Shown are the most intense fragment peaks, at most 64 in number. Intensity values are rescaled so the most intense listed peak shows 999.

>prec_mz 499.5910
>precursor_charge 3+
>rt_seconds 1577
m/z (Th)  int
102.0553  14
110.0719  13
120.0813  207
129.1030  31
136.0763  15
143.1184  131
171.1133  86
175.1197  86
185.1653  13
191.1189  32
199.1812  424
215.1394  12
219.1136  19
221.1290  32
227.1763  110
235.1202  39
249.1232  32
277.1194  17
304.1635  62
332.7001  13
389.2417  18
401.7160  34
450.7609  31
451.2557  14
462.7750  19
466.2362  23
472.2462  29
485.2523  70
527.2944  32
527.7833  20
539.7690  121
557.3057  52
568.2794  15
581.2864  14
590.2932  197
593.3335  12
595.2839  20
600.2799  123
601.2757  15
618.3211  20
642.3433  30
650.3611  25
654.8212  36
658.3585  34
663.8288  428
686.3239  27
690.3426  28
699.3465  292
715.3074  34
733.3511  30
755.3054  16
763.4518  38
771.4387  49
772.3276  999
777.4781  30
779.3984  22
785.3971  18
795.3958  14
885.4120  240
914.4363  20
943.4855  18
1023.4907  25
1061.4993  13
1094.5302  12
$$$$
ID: VAFTFEVGRGEER (confident)
Molecular formula: C66H101N19O21 | Theoretical neutral mass: 1495.7419 Da | Error: +6.2 ppm | Bond coverage: 8 of 12 | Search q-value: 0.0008 | Source protein: Nuclease SbcCD subunit C (SAMN02745219_01960, A0A1M6HAC5) | Location: 76-88 | Stretches of unproven order: V7-E11
Peak labels: y1 (175.12); y2 (304.16); y7^2 (401.72); y8^2 (466.24); y9^2 (539.77); y10^2 (590.29); y11^2 (663.83); y12^2 (699.35); b2 (171.11); y6-17 (686.32); y7-17 (785.40); y8-17 (914.44); y9-17 (1061.50); y10-18^2 (581.29); y11-18^2 (654.82); y12-18^2 (690.34); a2 (143.12); Imm-E (102.06); Imm-F (120.08)

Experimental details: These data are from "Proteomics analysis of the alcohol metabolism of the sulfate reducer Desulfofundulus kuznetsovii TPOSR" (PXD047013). The material is from Desulfofundulus sp. TPOSR. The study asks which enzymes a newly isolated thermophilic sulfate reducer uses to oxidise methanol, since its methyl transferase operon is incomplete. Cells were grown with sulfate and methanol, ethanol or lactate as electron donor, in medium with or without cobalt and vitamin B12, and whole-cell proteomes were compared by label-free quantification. The sample: strain: TPOSR (DSM 110707); genome: GCF_011393055.1; material: cells; treatment: lactate (20 mM) as electron donor; time: mid-exponential phase. Proteins were proteolysed with trypsin. For these measurements the instrument was Orbitrap Exploris 480 and fragmentation was done by HCD.